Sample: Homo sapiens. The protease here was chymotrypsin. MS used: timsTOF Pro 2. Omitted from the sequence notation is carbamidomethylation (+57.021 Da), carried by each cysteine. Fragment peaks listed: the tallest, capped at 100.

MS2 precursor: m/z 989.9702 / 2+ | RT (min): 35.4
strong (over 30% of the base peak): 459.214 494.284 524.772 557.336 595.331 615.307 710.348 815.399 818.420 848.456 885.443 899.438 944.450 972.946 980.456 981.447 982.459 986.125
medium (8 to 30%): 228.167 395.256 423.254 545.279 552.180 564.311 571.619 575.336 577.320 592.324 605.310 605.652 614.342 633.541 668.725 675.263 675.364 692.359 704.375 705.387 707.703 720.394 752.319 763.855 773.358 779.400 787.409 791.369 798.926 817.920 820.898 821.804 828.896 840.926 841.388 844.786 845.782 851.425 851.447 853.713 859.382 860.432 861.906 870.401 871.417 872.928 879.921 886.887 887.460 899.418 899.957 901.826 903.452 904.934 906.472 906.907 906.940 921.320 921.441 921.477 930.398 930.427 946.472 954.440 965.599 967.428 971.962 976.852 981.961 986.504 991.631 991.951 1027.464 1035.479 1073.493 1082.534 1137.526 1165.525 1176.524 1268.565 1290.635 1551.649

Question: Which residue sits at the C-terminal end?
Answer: Y, that is, tyrosine.

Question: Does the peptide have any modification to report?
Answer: No, there is none to report.

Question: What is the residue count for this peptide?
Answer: Peptide length = 17 residues.

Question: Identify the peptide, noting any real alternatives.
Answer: IGGLSFETTEESLRNYY
Match probability: 99%
Other possibilities: nothing close

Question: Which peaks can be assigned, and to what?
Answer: 899.438 (b16^2) | 815.399 (y6) | 944.450 (y7) | 982.459 (precursor-NH3^2+2i) | 981.447 (precursor-NH3^2) | 818.420 (b15^2+i) | 459.214 (EESL internal) | 615.307 (y4) | 704.375 (b7) | 981.961 (precursor-NH3^2+i) | 906.472 (b9) | 787.409 (b8-H2O) | 705.387 (b7+i) | 904.934 (y15^2) | 1035.479 (b10) | 817.920 (b15^2) | 1073.493 (y8) | 575.336 (b6) | 1551.649 (y12)

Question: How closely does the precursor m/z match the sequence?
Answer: Calculated m/z 989.9733 implies an error of -3.1 ppm.

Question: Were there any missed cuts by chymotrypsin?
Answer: Cleavage was missed after L4, F6, L13 and Y16, for a total of 4.

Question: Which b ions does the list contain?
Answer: b6, b7, b9, b10, b15 and b16.